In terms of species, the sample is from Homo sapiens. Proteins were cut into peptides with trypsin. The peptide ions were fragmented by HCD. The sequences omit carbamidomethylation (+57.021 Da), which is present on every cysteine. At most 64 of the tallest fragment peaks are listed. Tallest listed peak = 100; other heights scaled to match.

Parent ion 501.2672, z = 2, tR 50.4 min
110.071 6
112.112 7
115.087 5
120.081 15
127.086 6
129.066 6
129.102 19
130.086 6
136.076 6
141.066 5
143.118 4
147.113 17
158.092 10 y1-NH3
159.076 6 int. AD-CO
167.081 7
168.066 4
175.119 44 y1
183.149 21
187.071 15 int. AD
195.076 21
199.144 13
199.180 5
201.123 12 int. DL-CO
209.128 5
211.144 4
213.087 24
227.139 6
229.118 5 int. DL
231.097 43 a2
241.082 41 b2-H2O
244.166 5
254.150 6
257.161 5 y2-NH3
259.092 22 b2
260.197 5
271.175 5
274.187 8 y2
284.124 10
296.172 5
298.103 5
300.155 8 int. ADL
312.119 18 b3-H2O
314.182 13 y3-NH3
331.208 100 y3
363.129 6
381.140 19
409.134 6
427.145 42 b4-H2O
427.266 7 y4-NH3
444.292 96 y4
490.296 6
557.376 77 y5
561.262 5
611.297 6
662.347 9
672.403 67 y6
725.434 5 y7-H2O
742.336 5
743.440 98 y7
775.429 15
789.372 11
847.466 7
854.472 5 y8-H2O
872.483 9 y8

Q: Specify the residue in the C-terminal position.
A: Arginine (R)

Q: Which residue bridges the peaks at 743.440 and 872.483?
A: A difference of 129.043 is observed; it matches glutamate (E), residue mass 129.043.

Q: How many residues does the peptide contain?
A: The peptide is 9 residues long.

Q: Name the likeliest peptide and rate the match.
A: EEADLLGVR (prob. 0.99)

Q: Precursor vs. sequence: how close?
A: The m/z calculates to 501.2667, so the error is +0.9 ppm.

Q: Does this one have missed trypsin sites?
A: None present.